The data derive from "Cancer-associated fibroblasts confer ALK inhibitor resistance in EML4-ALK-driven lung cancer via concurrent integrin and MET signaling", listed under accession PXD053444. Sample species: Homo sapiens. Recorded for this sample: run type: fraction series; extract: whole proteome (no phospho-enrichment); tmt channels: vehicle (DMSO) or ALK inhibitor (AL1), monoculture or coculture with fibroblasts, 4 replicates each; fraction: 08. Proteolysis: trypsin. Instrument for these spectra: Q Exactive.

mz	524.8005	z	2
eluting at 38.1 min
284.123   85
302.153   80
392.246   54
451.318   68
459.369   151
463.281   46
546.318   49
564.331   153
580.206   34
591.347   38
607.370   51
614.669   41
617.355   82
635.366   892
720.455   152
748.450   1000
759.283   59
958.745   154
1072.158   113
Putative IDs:
1. [TMTpro]-SATAIPAN 0.99
Calculated mass: 1047.5885 Da | Precursor mass error: -2.0 ppm | Explained intensity: 78% | Source protein: Protein CUSTOS (CUSTOS, Q96C57) | Taxon: Homo sapiens | Neutral mass: 1047.586 Da | Stretches of unproven order: P6-N8
Fragment matches:
b1: 392.246
b2: 463.281
b3: 564.331
b4: 635.366
b5: 748.450
y3-NH3: 284.123
b3-H2O: 546.318
b4-H2O: 617.355
a4: 607.370
a5: 720.455